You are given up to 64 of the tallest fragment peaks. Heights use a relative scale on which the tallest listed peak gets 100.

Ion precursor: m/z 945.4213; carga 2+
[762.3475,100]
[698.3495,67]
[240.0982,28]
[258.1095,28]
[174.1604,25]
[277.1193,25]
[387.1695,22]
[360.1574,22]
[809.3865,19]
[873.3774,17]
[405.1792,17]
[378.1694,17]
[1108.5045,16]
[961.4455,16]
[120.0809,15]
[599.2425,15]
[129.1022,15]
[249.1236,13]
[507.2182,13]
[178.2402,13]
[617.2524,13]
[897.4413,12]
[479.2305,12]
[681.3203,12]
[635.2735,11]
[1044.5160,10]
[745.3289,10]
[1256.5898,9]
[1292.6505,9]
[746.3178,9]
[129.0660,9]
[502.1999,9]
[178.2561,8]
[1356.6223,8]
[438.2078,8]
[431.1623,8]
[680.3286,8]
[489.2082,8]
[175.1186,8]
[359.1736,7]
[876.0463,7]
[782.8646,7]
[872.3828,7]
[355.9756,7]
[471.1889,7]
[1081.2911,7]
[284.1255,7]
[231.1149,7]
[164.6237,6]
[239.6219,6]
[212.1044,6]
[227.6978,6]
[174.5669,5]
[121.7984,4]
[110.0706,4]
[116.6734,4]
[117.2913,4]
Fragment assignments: 479.2305 [y4], 762.3475 [y7], 961.4455 [y9], 1108.5045 [y10], 1356.6223 [y12], 258.1095 [b2], 405.1792 [b3], 635.2735 [b5], 129.1022 [y1-H2O], 698.3495 [y7-CH4SO], 745.3289 [y7-NH3], 873.3774 [y8-NH3], 897.4413 [y9-CH4SO], 1044.5160 [y10-CH4SO], 240.0982 [b2-H2O], 387.1695 [b3-H2O], 231.1149 [int(TF-H2O)], 249.1236 [int(TF)], 277.1193 [int(FE)], 284.1255 [int(PGE)], 360.1574 [int(FET-H2O)], 378.1694 [int(FET)], 431.1623 [int(PGEM(+15.99))], 502.1999 [int(PGEM(+15.99)A)], 120.0809 [immonium F]
Top hit: EQFETFFAQPGEM(+15.99)ANK
Confidence in the match: very strong, 99%
Modifications: oxidation on M13; Elemental formula: C84H120N20O28S; Precursor error: -1.1 ppm; Explained intensity: 65%; Backbone bonds with an ion: 8 of 15; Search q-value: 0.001; Protein's organism: Caenorhabditis elegans; Neutral mass: 1888.828 Da; Order not shown by the fragments: E1-Q2, A8-Q9, P10-E12, M13-K16

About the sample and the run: Sample source (organism): Caenorhabditis elegans. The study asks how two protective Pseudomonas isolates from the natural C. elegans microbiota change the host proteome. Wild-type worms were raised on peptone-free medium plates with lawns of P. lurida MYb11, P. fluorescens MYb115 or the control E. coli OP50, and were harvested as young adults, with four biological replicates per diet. For digestion, trypsin was used. The mass spectrometer used was Orbitrap Fusion Lumos, with HCD as the fragmentation method.